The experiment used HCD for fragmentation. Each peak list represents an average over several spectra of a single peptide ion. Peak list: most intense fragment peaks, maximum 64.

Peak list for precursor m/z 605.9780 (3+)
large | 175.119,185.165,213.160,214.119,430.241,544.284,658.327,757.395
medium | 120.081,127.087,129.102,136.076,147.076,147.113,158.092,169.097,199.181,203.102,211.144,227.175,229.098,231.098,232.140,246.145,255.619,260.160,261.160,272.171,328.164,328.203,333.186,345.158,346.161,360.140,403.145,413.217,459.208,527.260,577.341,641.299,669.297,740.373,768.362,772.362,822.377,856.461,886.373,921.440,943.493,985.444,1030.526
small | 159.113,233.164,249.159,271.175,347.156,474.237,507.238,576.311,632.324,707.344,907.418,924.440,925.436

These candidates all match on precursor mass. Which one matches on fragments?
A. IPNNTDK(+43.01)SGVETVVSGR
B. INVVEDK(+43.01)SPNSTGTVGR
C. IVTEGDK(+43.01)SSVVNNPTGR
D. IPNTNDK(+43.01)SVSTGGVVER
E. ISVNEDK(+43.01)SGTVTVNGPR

C, that is, IVTEGDK(+43.01)SSVVNNPTGR. Matching the b and y ions to the spectrum gives 3 for A, 2 for B, 11 for C, 3 for D and 3 for E.

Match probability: 0.98
Peak assignments: 158.092: y1-NH3 | 175.119: y1 | 185.165: a2 | 203.102: internal TE-CO | 213.160: b2 | 214.119: internal VN | 231.098: internal TE | 232.140: y2 | 328.164: internal VNN | 333.186: y3 | 403.145: internal TEGD | 413.217: y4-NH3 | 430.241: y4 | 527.260: y5-NH3 | 544.284: y5 | 641.299: y6-NH3 | 658.327: y6 | 740.373: y7-NH3 | 757.395: y7 | 856.461: y8 | 943.493: y9 | 1030.526: y10